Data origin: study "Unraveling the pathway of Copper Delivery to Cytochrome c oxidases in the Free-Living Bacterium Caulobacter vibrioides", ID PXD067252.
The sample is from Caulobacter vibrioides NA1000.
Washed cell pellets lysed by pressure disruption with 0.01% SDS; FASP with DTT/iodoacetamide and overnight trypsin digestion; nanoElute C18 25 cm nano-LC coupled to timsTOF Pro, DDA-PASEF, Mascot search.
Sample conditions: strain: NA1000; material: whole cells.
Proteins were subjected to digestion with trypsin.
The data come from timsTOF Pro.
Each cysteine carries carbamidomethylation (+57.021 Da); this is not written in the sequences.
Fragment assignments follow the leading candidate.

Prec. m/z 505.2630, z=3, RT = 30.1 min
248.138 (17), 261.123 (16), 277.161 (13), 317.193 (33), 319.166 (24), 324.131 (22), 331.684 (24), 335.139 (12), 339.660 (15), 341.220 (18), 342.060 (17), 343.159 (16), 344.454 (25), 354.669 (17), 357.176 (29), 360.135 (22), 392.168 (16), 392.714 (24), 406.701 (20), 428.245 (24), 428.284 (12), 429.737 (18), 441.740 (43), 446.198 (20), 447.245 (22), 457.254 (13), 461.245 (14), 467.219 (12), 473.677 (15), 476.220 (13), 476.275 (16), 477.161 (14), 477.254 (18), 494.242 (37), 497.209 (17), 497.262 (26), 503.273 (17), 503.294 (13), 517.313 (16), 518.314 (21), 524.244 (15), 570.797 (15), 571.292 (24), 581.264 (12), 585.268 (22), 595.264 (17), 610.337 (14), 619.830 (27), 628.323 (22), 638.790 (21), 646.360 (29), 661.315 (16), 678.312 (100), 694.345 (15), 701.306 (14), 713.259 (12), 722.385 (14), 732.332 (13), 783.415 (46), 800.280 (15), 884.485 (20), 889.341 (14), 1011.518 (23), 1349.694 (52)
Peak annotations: 248.138 a2+; 357.176 int. VGAE; 441.740 y7++; 497.262 y8-H2O++; 517.313 y4+; 619.830 y11++; 646.360 y5+; 783.415 y6+; 1011.518 y8+; 1349.694 y12-NH3+
Rank 1: FQVGAEVHELQTR
Reliability: almost certain
PTMs: none; Molecular formula: C66H104N20O21; Theoretical neutral mass: 1512.7685 Da; Precursor mass error: -0.9 ppm; Matched intensity: 23%; Cleavages seen: 6 of 12; Species: Caulobacter vibrioides; Measured neutral mass: 1512.767 Da; Residues the ladder does not order: F1-Q2, V3-A5, L10-R13